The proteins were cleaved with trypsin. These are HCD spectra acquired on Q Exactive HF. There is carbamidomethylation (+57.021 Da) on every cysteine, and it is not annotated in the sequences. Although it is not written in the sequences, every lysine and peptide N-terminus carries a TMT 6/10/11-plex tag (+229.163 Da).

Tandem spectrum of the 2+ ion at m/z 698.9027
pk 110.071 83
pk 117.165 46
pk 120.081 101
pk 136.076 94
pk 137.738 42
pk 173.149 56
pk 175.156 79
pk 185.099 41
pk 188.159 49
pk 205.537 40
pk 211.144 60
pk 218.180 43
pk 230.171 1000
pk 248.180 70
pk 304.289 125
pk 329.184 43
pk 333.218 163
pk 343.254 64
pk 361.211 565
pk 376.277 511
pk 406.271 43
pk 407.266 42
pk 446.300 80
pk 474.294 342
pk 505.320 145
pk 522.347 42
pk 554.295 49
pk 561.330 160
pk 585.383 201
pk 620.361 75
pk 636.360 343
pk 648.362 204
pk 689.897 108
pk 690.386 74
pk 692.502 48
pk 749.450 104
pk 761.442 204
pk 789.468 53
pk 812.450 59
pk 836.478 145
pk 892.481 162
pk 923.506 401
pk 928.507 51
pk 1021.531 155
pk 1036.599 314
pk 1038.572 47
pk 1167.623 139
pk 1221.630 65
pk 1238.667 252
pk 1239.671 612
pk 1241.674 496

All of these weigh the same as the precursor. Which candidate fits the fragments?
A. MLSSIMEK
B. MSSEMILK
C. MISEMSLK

MLSSIMEK, choice A. b and y ions matched in the spectrum: 14 for A, 4 for B and 8 for C.

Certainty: firm
Fragment assignments:
cleaved tag	230.171
a1	333.218
b1	361.211
y1	376.277
a2	446.300
b2	474.294
y2	505.320
b3	561.330
a4	620.361
y3	636.360
b4	648.362
parent-H2O^2+	689.897
parent-NH3^2+	690.386
y4	749.450
b5	761.442
y5	836.478
b6	892.481
y6	923.506
b7	1021.531
y7	1036.599